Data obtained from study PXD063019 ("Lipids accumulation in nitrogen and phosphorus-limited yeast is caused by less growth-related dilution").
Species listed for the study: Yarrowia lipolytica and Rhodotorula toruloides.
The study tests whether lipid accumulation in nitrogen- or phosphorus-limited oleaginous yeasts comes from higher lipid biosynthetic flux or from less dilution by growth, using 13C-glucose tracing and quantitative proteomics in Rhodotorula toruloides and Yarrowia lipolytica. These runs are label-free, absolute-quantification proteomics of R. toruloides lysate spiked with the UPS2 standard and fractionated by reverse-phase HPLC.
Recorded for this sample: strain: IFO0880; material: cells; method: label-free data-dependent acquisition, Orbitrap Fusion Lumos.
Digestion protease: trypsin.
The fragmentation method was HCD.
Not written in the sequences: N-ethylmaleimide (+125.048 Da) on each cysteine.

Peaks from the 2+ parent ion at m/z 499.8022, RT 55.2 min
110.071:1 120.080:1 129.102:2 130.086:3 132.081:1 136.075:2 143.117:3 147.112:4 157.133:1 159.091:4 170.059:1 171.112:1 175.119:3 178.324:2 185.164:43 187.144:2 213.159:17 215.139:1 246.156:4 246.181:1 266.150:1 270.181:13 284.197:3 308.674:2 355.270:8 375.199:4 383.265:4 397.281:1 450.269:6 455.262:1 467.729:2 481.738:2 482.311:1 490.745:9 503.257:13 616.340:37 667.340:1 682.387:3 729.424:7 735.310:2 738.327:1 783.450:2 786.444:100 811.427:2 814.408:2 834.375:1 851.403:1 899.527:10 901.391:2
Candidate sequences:
- VLGILQEAR - 99%
Mods: none; Formula: C44H79N13O13; Bonds covered: 8 of 8
Fragment matches: 786.444 = y7; 185.164 = a2; 616.340 = y5; 213.159 = b2; 270.181 = b3; 503.257 = y4; 899.527 = y8; 355.270 = a4; 729.424 = y6; 450.269 = y8++; 246.156 = y2; 375.199 = y3; 383.265 = b4; 143.117 = int LG-CO; 284.197 = int LGI; 175.119 = y1; 308.674 = y5++; 171.112 = int LG; 397.281 = int LGIL